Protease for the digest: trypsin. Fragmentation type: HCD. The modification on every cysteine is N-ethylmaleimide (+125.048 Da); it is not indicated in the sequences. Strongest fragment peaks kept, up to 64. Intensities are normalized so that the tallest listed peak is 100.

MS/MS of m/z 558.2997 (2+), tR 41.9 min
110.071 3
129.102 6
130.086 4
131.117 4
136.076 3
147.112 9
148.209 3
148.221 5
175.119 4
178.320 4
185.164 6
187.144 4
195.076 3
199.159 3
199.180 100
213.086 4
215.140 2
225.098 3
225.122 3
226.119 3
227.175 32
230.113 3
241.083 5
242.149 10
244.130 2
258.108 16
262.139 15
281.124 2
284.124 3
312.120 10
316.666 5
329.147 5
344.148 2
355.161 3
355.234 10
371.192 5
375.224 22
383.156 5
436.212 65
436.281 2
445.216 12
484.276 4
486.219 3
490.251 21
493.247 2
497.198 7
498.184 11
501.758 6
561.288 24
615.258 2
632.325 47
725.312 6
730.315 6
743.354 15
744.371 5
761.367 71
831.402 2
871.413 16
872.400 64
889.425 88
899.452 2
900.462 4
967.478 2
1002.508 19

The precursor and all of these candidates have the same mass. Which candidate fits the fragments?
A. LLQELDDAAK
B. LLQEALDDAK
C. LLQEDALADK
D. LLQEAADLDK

LLQEAADLDK, labeled D. b and y ion matches: 11 for A, 12 for B, 12 for C and 15 for D.

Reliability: 99%
Fragment matches: 129.102 -> y(1)-H2O | 130.086 -> y(1)-NH3 | 147.112 -> y(1) | 199.180 -> a(2) | 227.175 -> b(2) | 230.113 -> internal QE-CO | 242.149 -> internal LQ | 244.130 -> y(2)-H2O | 258.108 -> internal QE | 262.139 -> y(2) | 316.666 -> y(6)++ | 329.147 -> internal QEA | 344.148 -> internal DLD | 355.234 -> b(3) | 371.192 -> internal LQE | 375.224 -> y(3) | 436.212 -> y(8)-H2O++ | 445.216 -> y(8)++ | 484.276 -> b(4) | 490.251 -> y(4) | 493.247 -> y(9)-NH3++ | 501.758 -> y(9)++ | 561.288 -> y(5) | 632.325 -> y(6) | 743.354 -> y(7)-H2O | 761.367 -> y(7) | 871.413 -> y(8)-H2O | 872.400 -> y(8)-NH3 | 889.425 -> y(8) | 1002.508 -> y(9)